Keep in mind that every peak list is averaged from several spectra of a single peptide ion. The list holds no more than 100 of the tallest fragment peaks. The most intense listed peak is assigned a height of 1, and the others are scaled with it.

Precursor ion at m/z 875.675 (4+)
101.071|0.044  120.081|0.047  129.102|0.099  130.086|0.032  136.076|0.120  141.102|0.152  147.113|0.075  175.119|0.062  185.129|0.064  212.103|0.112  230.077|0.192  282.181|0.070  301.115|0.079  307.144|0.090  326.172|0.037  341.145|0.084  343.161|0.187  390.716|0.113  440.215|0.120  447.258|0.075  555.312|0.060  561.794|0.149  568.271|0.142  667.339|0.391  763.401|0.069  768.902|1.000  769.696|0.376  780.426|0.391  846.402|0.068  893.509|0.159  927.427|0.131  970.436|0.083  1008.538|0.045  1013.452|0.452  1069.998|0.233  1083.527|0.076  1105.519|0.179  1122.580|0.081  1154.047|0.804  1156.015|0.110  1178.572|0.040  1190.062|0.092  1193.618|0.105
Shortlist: {"NPEVQVLLNDAPALGDYLDEESREHFAGLC(cam)K": "highly likely, 95%", "PNEVQVLLNDAPALGDYLDEESREHFAGLC(cam)K": "less likely, 5%"}
Two adjacent residues could be the other way round.
Modified residues: carbamidomethylation on C30; Theoretical neutral mass: 3498.6725 Da
Explained peaks (best match): 101.071 = Q immonium, 120.081 = F immonium, 129.102 = y1-H2O, 130.086 = y1-NH3, 136.076 = Y immonium, 147.113 = y1, 185.129 = internal-AL, 212.103 = b2, 230.077 = internal-ND, 282.181 = internal-PAL, 301.115 = internal-NDA, 307.144 = y2, 326.172 = internal-PEV, 341.145 = b3, 343.161 = internal-LND, 440.215 = b4, 568.271 = b5, 667.339 = b6, 763.401 = b7-NH3, 769.696 = y20+++, 780.426 = b7, 893.509 = b8, 927.427 = y15++, 1013.452 = y17++, 1069.998 = y18++, 1105.519 = y19++, 1122.580 = b10, 1154.047 = y20++, 1193.618 = b11

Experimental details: Species: Escherichia coli. Fragmentation by HCD.